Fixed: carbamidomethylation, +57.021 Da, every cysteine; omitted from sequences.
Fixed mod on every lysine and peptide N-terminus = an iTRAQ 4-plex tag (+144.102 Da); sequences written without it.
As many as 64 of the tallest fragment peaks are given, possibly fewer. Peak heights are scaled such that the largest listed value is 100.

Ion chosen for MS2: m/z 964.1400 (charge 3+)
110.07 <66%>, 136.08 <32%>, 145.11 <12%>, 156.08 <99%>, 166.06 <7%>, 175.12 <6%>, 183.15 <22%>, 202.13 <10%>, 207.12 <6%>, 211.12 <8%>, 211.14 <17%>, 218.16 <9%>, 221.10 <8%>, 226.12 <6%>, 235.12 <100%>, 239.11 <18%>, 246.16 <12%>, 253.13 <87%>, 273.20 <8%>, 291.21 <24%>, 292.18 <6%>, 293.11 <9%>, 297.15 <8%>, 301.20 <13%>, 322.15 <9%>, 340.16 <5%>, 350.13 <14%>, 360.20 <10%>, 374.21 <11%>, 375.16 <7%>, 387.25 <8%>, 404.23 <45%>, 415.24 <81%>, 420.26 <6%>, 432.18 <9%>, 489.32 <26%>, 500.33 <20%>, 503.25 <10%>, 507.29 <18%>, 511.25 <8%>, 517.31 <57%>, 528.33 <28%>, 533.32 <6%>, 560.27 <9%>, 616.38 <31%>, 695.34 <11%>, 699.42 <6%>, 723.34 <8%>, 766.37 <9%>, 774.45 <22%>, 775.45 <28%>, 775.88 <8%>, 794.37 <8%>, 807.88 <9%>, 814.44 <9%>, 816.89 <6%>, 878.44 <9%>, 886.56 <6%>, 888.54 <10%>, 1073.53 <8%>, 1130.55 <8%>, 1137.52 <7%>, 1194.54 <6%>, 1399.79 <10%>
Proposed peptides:
1. TTGIVM(+15.99)DSGDGVTHTVPIYEGYALPH [probable, 90%]
Mods: oxidation on M6; Chemical formula: C125[13C]3H196N31[15N]O42S; Error: +0.2 ppm; Explained intensity: 67%; Cleavages seen: 11 of 25; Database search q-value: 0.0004; Cleavage: one end was not made by the enzyme
Ions assigned:
110.07,imm. H
136.08,imm. Y
145.11,whole tag
156.08,y(1)+
183.15,internal PI-CO
211.12,internal TH-CO
211.14,internal PI
218.16,a(1)+
221.10,internal TH-H2O
235.12,y(2)-H2O+
239.11,internal TH
246.16,b(1)+
253.13,y(2)+
293.11,internal YE
322.15,internal THT-H2O
340.16,internal THT
350.13,internal YEG
374.21,internal PIY
404.23,b(3)+
489.32,a(4)+
503.25,internal PIYE
517.31,b(4)+
560.27,internal PIYEG
616.38,b(5)+
699.42,b(6)-CH4SO+
723.34,internal PIYEGY
766.37,b(14)++
807.88,b(15)-H2O++
814.44,b(7)-CH4SO+
816.89,b(15)++
878.44,b(7)+
1073.53,b(10)-CH4SO+
1130.55,b(11)-CH4SO+
1137.52,b(10)+
1194.54,b(11)+

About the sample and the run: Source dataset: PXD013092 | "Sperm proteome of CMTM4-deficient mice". The sample is from Mus musculus. Recorded for this sample: material: sperm; itraq mix: Cmtm4 knockout and wild type. The protease used was trypsin. Data were collected on Q Exactive.